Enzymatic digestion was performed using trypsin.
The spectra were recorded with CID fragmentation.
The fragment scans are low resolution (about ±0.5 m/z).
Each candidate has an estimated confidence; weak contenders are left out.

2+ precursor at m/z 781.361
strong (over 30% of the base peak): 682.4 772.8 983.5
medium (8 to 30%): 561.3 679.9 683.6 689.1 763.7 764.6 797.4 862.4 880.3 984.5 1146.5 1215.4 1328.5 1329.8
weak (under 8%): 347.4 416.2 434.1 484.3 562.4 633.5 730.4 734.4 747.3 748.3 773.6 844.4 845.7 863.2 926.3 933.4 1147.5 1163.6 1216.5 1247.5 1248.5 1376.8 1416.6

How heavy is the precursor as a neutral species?
M = (m/z − 1.00728) × 2 = 1560.707 Da.

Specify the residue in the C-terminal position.
K = lysine.

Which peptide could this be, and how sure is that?
GQETYGEDPTHISK 0.99

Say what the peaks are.
416.2 is b4+; 484.3 is y4+; 679.9 is y12-H2O++; 682.4 is y6+; 683.6 is y6+ isotope; 689.1 is y12++; 747.3 is b7-H2O+; 772.8 is precursor-H2O++; 797.4 is y7+; 862.4 is b8-H2O+; 880.3 is b8+; 983.5 is y9+; 984.5 is y9+ isotope; 1146.5 is y10+; 1147.5 is y10+ isotope; 1215.4 is b11+; 1216.5 is b11+ isotope; 1247.5 is y11+; 1328.5 is b12+